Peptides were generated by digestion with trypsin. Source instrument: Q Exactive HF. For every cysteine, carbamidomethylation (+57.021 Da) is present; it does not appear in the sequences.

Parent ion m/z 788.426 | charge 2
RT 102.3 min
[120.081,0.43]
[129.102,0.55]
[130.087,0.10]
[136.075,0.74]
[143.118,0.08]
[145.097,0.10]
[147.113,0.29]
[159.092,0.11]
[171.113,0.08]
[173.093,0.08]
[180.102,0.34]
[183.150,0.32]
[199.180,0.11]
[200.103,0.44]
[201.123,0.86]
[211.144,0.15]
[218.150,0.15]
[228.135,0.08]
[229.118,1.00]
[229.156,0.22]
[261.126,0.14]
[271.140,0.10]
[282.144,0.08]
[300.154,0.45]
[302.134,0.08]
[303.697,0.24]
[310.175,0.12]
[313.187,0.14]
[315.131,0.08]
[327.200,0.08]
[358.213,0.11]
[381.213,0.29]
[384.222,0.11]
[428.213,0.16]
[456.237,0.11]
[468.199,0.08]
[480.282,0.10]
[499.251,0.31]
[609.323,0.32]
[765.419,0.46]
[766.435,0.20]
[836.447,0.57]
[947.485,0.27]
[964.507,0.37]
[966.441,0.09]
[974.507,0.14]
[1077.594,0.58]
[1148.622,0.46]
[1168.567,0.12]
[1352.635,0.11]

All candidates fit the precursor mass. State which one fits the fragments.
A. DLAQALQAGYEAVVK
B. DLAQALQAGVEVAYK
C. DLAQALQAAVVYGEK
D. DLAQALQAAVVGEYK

Best fit: B

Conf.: 0.99
Fragment annotation: 129.102 = y1-H2O | 130.087 = y1-NH3 | 136.075 = imm. Y | 143.118 = internal-VA-CO | 147.113 = y1 | 171.113 = internal-VA | 200.103 = internal-AQ | 201.123 = a2 | 228.135 = internal-AGV | 229.118 = b2 | 271.140 = internal-AQA | 282.144 = b3-H2O | 300.154 = b3 | 310.175 = y2 | 313.187 = internal-LAQ | 381.213 = y3 | 384.222 = internal-LAQA | 428.213 = b4 | 480.282 = y4 | 499.251 = b5 | 609.323 = y5 | 765.419 = y7 | 836.447 = y8 | 947.485 = y9-NH3 | 964.507 = y9 | 1077.594 = y10 | 1148.622 = y11